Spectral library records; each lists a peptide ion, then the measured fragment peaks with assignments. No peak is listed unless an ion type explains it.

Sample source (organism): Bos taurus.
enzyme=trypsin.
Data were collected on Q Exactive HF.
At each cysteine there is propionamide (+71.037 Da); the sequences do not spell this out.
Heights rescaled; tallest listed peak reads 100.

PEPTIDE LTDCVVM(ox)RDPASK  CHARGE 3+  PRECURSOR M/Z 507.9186
(129.103,22) y1-H2O
(147.112,15) y1
(187.145,48) a2
(215.139,23) b2
(234.146,36) y2
(402.234,100) y4
(596.789,12) y10^2
(597.292,13) y10^2 iso1
(622.305,20) y11-CH4SO^2
(654.306,36) y11^2
(654.807,38) y11^2 iso1
(672.834,19) y12-CH4SO^2
(704.832,44) y12^2
(705.333,50) y12^2 iso1
Probability correct: 0.99